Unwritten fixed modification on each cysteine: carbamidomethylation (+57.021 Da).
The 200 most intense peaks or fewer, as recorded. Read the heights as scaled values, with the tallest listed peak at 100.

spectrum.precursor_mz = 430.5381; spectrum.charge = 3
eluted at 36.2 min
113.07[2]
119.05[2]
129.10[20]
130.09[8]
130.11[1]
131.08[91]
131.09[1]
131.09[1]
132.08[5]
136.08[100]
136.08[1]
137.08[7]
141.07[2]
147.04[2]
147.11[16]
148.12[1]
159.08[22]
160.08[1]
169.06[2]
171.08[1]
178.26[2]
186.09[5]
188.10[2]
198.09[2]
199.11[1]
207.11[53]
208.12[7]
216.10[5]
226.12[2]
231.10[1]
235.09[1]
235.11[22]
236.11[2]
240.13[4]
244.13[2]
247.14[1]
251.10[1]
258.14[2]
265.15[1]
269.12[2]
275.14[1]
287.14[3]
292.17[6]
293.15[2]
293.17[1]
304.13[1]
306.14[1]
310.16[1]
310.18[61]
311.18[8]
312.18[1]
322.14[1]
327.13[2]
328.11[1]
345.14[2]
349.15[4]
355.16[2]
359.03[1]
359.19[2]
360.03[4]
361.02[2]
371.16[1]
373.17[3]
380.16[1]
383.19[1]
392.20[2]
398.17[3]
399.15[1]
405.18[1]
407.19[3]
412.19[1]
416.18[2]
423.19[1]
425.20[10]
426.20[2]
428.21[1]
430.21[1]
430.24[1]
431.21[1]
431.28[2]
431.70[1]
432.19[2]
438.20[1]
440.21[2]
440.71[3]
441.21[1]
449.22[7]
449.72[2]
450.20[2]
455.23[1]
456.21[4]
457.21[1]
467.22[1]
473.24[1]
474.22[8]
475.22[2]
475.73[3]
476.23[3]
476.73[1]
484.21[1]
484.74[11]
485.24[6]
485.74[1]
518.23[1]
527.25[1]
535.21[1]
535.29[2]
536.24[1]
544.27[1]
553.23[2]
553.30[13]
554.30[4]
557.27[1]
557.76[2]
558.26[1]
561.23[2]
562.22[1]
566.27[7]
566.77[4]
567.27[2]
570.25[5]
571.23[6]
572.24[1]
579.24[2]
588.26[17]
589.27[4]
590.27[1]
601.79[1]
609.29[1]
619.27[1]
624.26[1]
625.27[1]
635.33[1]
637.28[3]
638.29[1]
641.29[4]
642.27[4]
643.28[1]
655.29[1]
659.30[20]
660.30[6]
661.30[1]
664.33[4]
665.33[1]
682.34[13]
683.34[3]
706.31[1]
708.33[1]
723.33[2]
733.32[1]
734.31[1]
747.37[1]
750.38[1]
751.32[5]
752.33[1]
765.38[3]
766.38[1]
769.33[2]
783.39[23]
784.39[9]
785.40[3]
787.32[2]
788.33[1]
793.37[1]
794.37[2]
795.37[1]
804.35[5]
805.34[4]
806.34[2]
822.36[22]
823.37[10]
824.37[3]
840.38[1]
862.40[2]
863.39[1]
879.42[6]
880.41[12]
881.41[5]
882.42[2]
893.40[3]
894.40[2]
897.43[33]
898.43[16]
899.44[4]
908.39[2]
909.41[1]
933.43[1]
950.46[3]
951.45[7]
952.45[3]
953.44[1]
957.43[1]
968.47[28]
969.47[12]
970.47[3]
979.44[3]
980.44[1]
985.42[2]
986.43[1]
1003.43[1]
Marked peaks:
* 129.10 = y1-H2O
* 130.09 = y1-NH3
* 130.11 = y1-H2O isotope
* 131.08 = a2
* 132.08 = a2 isotope
* 136.08 = imm Y
* 137.08 = imm Y isotope
* 141.07 = b2-H2O
* 147.11 = y1
* 148.12 = y1 isotope
* 159.08 = b2
* 160.08 = b2 isotope
* 186.09 = int(AN)
* 188.10 = int(NT-CO)
* 198.09 = int(NT-H2O)
* 207.11 = int(AY-CO)
* 208.12 = int(AY-CO) isotope
* 216.10 = int(NT)
* 231.10 = int(TE)
* 235.11 = int(AY)
* 236.11 = int(AY) isotope
* 240.13 = int(EK-H2O)
* 244.13 = int(KD)
* 258.14 = int(EK)
* 269.12 = int(ANT-H2O)
* 287.14 = int(ANT)
* 292.17 = y2-H2O
* 293.15 = y2-NH3
* 293.17 = y2-H2O isotope
* 304.13 = b3-H2O
* 306.14 = int(AYA)
* 310.18 = y2
* 311.18 = y2 isotope
* 312.18 = y2 2nd isotope
* 322.14 = b3
* 327.13 = int(NTE-H2O)
* 345.14 = int(NTE)
* 349.15 = int(YAN)
* 355.16 = int(EKD-H2O)
* 359.19 = int(TEK)
* 373.17 = int(EKD)
* 383.19 = y6-H2O++
* 392.20 = y6++
* 407.19 = y3-H2O
* 416.18 = int(ANTE)
* 425.20 = y3
* 426.20 = y3 isotope
* 440.21 = y7-H2O++
* 440.71 = y7-NH3++
* 441.21 = y7-NH3++ isotope
* 449.22 = y7++
* 449.72 = y7++ isotope
* 450.20 = int(YANT)
* 473.24 = int(NTEK)
* 474.22 = int(TEKD)
* 475.22 = int(TEKD) isotope
* 475.73 = y8-H2O++
* 476.23 = y8-NH3++
* 476.73 = y8-NH3++ isotope
* 484.74 = y8++
* 485.24 = y8++ isotope
* 485.74 = y8++ 2nd isotope
* 535.29 = y4-H2O
* 536.24 = int(EKDY)
* 553.30 = y4
* 554.30 = y4 isotope
* 557.27 = y9-H2O++
* 557.76 = y9-NH3++
* 558.26 = y9-NH3++ isotope
* 566.27 = y9++
* 566.77 = y9++ isotope
* 567.27 = y9++ 2nd isotope
* 601.79 = y10++
* 664.33 = y5-H2O
* 665.33 = y5-H2O isotope
* 682.34 = y5
* 683.34 = y5 isotope
* 765.38 = y6-H2O
* 766.38 = y6-H2O isotope
* 783.39 = y6
* 784.39 = y6 isotope
* 785.40 = y6 2nd isotope
* 879.42 = y7-H2O
* 880.41 = y7-NH3
* 881.41 = y7-NH3 isotope
* 882.42 = y7-NH3 2nd isotope
* 897.43 = y7
* 898.43 = y7 isotope
* 899.44 = y7 2nd isotope
* 950.46 = y8-H2O
* 951.45 = y8-NH3
* 952.45 = y8-NH3 isotope
* 968.47 = y8
* 969.47 = y8 isotope
* 970.47 = y8 2nd isotope
Match: SAYANTEKDYK [99%]
Modifications: none
Chemical formula: C56H84N14O21
Precursor error: -0.8 ppm
Bond coverage: 10 of 10
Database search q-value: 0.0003
Source protein: Structural maintenance of chromosomes protein 2 (SMC2, P38989)
Position in protein: 352-362
Species: Saccharomyces cerevisiae
Measured neutral mass: 1288.592 Da

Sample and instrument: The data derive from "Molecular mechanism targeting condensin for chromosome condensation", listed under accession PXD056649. Species sampled: Saccharomyces cerevisiae. Purified proteins crosslinked with BS3 (or EDC/NHS), resolved by SDS-PAGE, bands reduced, alkylated, digested with GluC plus trypsin or trypsin only; EASY-Spray 50 cm C18 nanoLC, Orbitrap Fusion Lumos, high/high MS and MS2 in Orbitrap. Sample details: material: recombinant full-length Sgo1 with condensin holo-complex; treatment: BS3 crosslinking; extract: gel band, GluC then trypsin digest. Proteins were digested with trypsin. These spectra were measured on Orbitrap Fusion Lumos.